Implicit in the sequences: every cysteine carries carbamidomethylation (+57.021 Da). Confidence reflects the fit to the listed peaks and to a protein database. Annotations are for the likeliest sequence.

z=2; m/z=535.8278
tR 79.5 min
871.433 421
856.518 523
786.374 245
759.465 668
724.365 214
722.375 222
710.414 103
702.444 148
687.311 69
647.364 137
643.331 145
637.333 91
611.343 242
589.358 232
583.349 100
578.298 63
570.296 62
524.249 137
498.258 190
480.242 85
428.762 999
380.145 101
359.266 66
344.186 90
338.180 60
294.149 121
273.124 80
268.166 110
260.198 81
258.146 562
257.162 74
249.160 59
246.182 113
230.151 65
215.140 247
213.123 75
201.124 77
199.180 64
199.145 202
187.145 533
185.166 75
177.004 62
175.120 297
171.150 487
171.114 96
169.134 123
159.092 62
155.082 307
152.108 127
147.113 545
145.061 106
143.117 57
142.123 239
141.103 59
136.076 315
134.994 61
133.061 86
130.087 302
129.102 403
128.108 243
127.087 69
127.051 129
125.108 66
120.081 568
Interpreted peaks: 129.102: y1-18 | 130.087: y1-17 | 147.113: y1 | 187.145: a2 | 215.140: b2 | 246.182: y2 | 268.166: internal-PGI | 359.266: y3 | 428.762: y8(2+) | 498.258: internal-PGITE | 583.349: b6 | 589.358: y5 | 611.343: internal-PGITEL | 702.444: y6 | 759.465: y7 | 856.518: y8
Match: LTPGITELVK, probability 0.99
Modifications: none
Theoretical neutral mass: 1069.6383 Da
Cleavages seen: 8 of 9
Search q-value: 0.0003
Residues the ladder does not order: L1-T2

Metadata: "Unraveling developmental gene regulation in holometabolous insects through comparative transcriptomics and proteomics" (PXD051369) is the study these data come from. Sample source (organism): Bombyx mori. Conditions of this sample: material: whole animal; time: pupa, day 3 post-pupation; stage: pupa. Digest: trypsin. Which instrument and fragmentation? Orbitrap Exploris 480 and HCD.